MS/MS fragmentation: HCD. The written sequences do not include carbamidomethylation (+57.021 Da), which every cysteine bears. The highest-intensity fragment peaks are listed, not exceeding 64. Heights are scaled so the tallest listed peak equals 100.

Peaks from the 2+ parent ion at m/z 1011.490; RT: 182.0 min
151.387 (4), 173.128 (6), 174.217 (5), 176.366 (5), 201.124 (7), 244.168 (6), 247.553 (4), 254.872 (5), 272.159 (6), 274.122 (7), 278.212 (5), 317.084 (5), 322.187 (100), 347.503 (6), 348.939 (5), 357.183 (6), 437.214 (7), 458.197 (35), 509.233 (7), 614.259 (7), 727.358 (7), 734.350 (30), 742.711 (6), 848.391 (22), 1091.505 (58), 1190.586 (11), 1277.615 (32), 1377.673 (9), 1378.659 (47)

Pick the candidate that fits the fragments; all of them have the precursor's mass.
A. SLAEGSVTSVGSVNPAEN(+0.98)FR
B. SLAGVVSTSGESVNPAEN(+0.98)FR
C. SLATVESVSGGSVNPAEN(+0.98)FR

A, which is SLAEGSVTSVGSVNPAEN(+0.98)FR.

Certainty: 0.99
Peak labels: 173.13 (a2) | 201.12 (b2) | 244.17 (a3) | 272.16 (b3) | 322.19 (y2) | 437.21 (y3) | 727.36 (b8-H2O) | 734.35 (y6) | 848.39 (y7) | 1091.51 (y10) | 1190.59 (y11) | 1277.62 (y12) | 1378.66 (y13)